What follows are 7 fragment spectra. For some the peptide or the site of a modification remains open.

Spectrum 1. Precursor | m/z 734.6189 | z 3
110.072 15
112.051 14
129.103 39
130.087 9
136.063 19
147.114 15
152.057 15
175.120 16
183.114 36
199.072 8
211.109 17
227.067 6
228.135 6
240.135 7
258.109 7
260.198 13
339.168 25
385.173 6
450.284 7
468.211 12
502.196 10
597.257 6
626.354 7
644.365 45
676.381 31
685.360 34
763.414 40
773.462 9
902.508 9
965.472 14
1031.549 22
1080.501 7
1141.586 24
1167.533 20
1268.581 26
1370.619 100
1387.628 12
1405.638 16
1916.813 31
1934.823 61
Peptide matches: {"VS[Phospho]EAS[Phospho]YHTSDSDSPEKFR": "75%", "VS[Phospho]EASY[Phospho]HTSDSDSPEKFR": "15%", "VSEAS[Phospho]Y[Phospho]HTSDSDSPEKFR": "10%"}
Too few site-determining ions to place the modification firmly.
Species: Exaiptasia diaphana
Marked peaks, taking the likeliest candidate:
110.07  imm. H
175.12  y1
450.28  y3
676.38  y5
763.41  y6
965.47  y8
1080.50  y9
1167.53  y10
1268.58  y11
1387.63  y12-H2O
1405.64  y12

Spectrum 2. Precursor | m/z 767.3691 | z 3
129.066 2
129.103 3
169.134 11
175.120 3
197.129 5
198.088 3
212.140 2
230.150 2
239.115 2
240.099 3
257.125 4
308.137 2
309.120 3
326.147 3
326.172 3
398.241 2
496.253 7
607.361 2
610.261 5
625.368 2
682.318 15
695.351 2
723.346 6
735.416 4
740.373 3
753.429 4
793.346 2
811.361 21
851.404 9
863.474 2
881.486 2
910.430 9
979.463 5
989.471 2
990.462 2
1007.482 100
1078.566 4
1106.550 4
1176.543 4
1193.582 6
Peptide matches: {"KTS[Phospho]VNLQQQSVPVEGESYAR": "95%", "KT[Phospho]SVNLQQQSVPVEGESYAR": "5%"}
Too few site-determining ions to place the modification firmly.
Mods: phosphorylation on S3
Formula: C94H155N28O37P
Calculated mass: 2299.0846 Da
Intensity explained: 89%
Species: Exaiptasia diaphana
Residues whose order the peaks leave open: K1-T2, S3-N5, G15-E16, S17-A19
Marked peaks, taking the likeliest candidate:
169.13  int(VP-CO)
175.12  y1
197.13  int(VP)
212.14  b2-H2O
230.15  b2
240.10  b4-NH3(2+)
257.13  int(QQ)
326.17  int(PVE)
398.24  b4-H3PO4
496.25  y4
610.26  b5
625.37  b6-H3PO4
682.32  y6
695.35  a6
723.35  b6
753.43  b7-H3PO4
793.35  y7-H2O
811.36  y7
851.40  b7
881.49  b8-H3PO4
910.43  y8
979.46  b8
989.47  y9-H2O
990.46  y9-NH3
1007.48  y9
1106.55  y10
1176.54  b10-H2O
1193.58  y11

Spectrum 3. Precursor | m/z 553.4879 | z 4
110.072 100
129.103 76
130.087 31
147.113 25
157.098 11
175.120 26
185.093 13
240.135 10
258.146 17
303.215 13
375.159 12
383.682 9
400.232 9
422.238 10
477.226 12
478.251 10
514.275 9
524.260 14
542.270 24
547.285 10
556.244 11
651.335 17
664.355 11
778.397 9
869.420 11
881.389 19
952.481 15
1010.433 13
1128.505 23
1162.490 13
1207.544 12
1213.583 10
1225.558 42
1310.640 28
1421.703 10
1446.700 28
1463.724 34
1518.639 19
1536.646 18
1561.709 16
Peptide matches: {"RASTGS[Phospho]HSDETSHNSVTTEK": "45%", "RAS[Phospho]TGSHSDETSHNSVTTEK": "30%", "RAST[Phospho]GSHSDETSHNSVTTEK": "15%", "RASTGSHS[Phospho]DETSHNSVTTEK": "10%"}
Too few site-determining ions to place the modification firmly.
Species: Exaiptasia diaphana
Marked peaks, taking the likeliest candidate:
110.07  imm. H
129.10  y1-H2O
130.09  y1-NH3
147.11  y1
258.15  y2-H2O
383.68  b8-H3PO4(2+)
478.25  y4
542.27  b6-H3PO4
556.24  b11-H3PO4(2+)
664.36  y6
778.40  y7
881.39  b9-H3PO4
1010.43  b10-H3PO4
1536.65  b15-H3PO4

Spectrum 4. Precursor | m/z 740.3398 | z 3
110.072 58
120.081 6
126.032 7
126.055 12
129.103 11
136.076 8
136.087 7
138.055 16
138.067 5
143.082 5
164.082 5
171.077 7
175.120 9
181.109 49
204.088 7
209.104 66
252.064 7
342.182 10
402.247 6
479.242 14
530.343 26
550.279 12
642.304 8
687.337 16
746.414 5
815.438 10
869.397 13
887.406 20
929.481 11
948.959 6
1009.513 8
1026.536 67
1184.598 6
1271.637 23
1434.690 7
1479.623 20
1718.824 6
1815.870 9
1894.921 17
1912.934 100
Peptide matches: {"HAPPFHYSSAPNS[Phospho]TDKLNR": "95%"}
Mods: phosphorylation on S13
Formula: C94H140N29O32P
Calculated mass: 2217.9957 Da
Intensity explained: 76%
Residues whose order the peaks leave open: H1-A2, P3-F5, Y7-S13, T14-D15, L17-N18
Marked peaks:
110.07  imm. H
120.08  imm. F
136.08  imm. Y
175.12  y1
181.11  a2
209.10  b2
342.18  int(PPF)
402.25  y3
479.24  int(PPFH)
530.34  y4
550.28  b5
642.30  int(PPFHY)
687.34  b6
746.41  y6
815.44  y7-H3PO4
929.48  y8-H3PO4
1026.54  y9-H3PO4
1184.60  y11-H3PO4
1271.64  y12-H3PO4
1434.69  y13-H3PO4
1718.82  y15-H3PO4
1815.87  y16-H3PO4
1912.93  y17-H3PO4

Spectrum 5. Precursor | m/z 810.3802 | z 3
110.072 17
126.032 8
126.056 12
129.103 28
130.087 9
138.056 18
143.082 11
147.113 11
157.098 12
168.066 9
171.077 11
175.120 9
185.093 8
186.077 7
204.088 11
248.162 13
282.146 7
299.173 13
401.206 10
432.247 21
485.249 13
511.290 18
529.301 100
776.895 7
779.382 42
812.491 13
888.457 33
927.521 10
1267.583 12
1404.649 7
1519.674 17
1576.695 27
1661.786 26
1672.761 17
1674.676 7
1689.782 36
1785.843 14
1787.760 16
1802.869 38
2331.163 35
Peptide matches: {"SPSGRPQS[Phospho]PGGYNHDGLLPPSTK": "98%"}
Mods: phosphorylation on S8
Formula: C101H158N31O37P
Calculated mass: 2428.1173 Da
Intensity explained: 67%
Species: Exaiptasia diaphana
Residues whose order the peaks leave open: S1-P2, S3-R5, P6-S8, P9-H14, P20-S21
Marked peaks:
110.07  imm. H
129.10  y1-H2O
130.09  y1-NH3
147.11  y1
157.10  a2
185.09  b2
248.16  y2
282.15  int(PPS)
432.25  y4
485.25  b5
511.29  y5-H2O
529.30  y5
776.90  y15(2+)
779.38  b8-H3PO4
812.49  y8
927.52  y9
1267.58  b13-H3PO4
1404.65  b14-H3PO4
1519.67  b15-H3PO4
1576.70  b16-H3PO4
1674.68  b16
1689.78  b17-H3PO4
1787.76  b17
1802.87  b18-H3PO4

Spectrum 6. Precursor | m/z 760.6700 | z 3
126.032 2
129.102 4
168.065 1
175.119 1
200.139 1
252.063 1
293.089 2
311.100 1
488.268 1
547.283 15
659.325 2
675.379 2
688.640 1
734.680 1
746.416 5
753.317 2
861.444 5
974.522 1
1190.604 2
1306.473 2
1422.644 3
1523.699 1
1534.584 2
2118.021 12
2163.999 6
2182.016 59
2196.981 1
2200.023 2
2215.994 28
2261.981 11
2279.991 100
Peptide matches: {"FASRQS[Phospho]GM[Oxidation]ESELDAKPTSSR": "45%", "FAS[Phospho]RQSGM[Oxidation]ESELDAKPTSSR": "45%"}
Too few site-determining ions to place the modification firmly.
Species: Exaiptasia diaphana
Marked peaks, taking the likeliest candidate:
175.12  y1
547.28  y5
659.33  b6-H3PO4
675.38  y6
746.42  y7
861.44  y8
974.52  y9
1190.60  y11
1306.47  b11
1523.70  y14
1534.58  b13
2279.99  parent

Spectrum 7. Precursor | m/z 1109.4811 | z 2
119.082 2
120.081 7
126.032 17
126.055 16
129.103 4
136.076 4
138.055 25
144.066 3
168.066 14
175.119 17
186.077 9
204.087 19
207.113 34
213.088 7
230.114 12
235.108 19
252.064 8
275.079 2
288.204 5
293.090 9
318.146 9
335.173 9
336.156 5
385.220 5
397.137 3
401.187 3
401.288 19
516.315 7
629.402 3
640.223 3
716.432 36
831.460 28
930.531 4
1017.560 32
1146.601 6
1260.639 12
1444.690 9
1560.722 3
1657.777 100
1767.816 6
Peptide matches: {"SFTQPDS[Phospho]DNESVDSLDILR": "99%"}
Mods: phosphorylation on S7
Formula: C89H141N24O40P
Calculated mass: 2216.9475 Da
Intensity explained: 50%
Residues whose order the peaks leave open: S1-F2, Q4-D8
Marked peaks:
120.08  imm. F
175.12  y1
207.11  a2
213.09  int(PD)
230.11  int(TQ)
235.11  b2
288.20  y2
318.15  b3-H2O
336.16  b3
401.29  y3
516.32  y4
629.40  y5
716.43  y6
831.46  y7
930.53  y8
1017.56  y9
1146.60  y10
1260.64  y11
1444.69  y13-H3PO4

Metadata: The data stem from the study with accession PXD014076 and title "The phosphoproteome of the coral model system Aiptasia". Organism of origin: Exaiptasia diaphana. Digestion was done with trypsin. Charge deconvolution was applied to those fragments whose charge was readable.